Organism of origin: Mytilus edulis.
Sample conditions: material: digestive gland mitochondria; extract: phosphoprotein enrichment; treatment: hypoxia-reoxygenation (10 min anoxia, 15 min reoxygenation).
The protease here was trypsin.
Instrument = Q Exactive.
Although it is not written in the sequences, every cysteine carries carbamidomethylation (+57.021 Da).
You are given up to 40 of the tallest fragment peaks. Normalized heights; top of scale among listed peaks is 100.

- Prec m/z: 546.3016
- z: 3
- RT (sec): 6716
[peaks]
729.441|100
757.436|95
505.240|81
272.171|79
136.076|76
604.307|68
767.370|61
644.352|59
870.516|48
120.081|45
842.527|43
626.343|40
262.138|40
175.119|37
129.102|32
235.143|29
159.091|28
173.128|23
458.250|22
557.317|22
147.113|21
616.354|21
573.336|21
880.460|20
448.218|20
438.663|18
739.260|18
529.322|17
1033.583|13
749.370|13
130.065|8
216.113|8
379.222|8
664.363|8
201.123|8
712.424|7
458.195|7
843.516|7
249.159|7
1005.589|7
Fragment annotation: 147.113: y(1) +K; 262.138: y(2) +D; 448.218: y(3) +W; 505.240: y(4) +G; 604.307: y(5) +V; 767.370: y(6) +Y; 880.460: y(7) +L; 458.250: b(4); 557.317: b(5) +V; 644.352: b(6) +S; 757.436: b(7) +L; 379.222: b(7) 2+; 870.516: b(8) +L; 1033.583: b(9) +Y; 129.102: y(1)-H2O; 749.370: y(6)-H2O; 626.343: b(6)-H2O; 529.322: a(5); 616.354: a(6); 729.441: a(7); 842.527: a(8); 1005.589: a(9); 173.128: internal SL-CO; 201.123: internal SL; 120.081: imm F; 136.076: imm Y; 159.091: imm W
Call: RPFGVSLLYVGWDK
Est. probability: 0.99
PTMs: none
Formula: C79H117N19O19
Precursor error: +3.5 ppm
Backbone bonds with an ion: 10 of 13
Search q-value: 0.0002
Species: Mytilus edulis
Neutral mass: 1635.883 Da
Order not shown by the fragments: R1-G4